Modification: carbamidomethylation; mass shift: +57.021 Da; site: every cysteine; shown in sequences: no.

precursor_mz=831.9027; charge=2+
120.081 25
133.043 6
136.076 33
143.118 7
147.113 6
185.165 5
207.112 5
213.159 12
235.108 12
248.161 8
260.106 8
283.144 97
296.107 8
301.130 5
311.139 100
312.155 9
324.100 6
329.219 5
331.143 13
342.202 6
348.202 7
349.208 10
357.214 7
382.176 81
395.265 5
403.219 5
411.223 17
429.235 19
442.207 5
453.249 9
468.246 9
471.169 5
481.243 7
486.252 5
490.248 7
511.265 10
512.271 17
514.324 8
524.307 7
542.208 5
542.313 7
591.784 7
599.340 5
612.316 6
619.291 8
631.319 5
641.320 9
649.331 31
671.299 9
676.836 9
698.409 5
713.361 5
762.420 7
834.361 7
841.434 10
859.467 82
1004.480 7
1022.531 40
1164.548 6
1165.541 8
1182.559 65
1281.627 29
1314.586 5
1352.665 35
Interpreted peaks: imm(F) (120.081) | imm(C(cam)) (133.043) | imm(Y) (136.076) | y1 (147.113) | internal YA-CO (207.112) | internal YA (235.108) | y2 (248.161) | internal VC (260.106) | a2 (283.144) | internal CY-CO (296.107) | internal HY (301.130) | b2 (311.139) | internal CY (324.100) | internal AVC (331.143) | internal PLH (348.202) | y3 (349.208) | b3 (382.176) | a4 (453.249) | b4 (481.243) | internal YPLH (511.265) | y4 (512.271) | y9^2+ (591.784) | internal PLHYT (612.316) | y5-H2O (631.319) | y10^2+ (641.320) | y5 (649.331) | y11^2+ (676.836) | internal PLHYTT (713.361) | y6 (762.420) | y7 (859.467) | y8 (1022.531) | y9-H2O (1164.548) | y9-NH3 (1165.541) | y9 (1182.559) | y10 (1281.627) | b10 (1314.586) | y11 (1352.665)
Candidates:
1. FYAVCYPLHYTTK | 0.99
Calculated mass: 1661.7912 Da
Mass error: -0.2 ppm
Bonds covered: 11 of 12
Precursor neutral mass: 1661.791 Da
Order taken from the database: F1-Y2

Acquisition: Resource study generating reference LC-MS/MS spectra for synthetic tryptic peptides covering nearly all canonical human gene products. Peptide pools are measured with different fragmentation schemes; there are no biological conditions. Fragment ions were generated by HCD. Sample: chemically synthesised peptides.